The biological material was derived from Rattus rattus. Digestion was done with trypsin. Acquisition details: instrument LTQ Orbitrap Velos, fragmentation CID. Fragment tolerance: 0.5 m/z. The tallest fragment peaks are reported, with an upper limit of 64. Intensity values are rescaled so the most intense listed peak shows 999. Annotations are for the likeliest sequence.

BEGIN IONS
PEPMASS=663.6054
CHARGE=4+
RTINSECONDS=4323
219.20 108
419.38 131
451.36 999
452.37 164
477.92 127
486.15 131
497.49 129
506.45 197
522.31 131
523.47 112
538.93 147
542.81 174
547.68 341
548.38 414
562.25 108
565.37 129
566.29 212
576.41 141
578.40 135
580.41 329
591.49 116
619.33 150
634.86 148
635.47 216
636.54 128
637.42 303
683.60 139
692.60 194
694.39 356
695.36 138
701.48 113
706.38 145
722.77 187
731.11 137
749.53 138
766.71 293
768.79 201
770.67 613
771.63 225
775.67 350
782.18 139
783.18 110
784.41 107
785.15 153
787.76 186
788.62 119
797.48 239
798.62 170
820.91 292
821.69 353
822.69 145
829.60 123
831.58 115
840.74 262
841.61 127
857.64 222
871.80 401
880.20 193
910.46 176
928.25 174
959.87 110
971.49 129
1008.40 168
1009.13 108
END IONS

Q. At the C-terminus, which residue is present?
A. Lysine, symbol K.

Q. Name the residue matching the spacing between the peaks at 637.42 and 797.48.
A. The observed gap, 160.06, agrees with the residue mass of cysteine (C) with carbamidomethylation, 160.03.

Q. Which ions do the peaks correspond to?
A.
419.38 → b1
451.36 → y1
452.37 → y1 iso1
542.81 → y6^2+
548.38 → b2-18
566.29 → b2
578.40 → y7^2+
580.41 → y2
637.42 → b3
692.60 → b10^2+
694.39 → y3
695.36 → y3 iso1
770.67 → y11^2+
775.67 → b12-18^2+
797.48 → b4
820.91 → y12^2+
857.64 → y4
871.80 → y13^2+
910.46 → b5
928.25 → y14^2+
971.49 → y5
1008.40 → y15^2+

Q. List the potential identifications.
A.
* (+304.21)-NFAC(+57.02)LTTGDVIAINYNEK(+304.21) (99%)

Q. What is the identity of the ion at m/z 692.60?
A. m/z 692.60 is labelled b10^2+, which refers to the first 10 residues (NFACLTTGDV), charge 2+.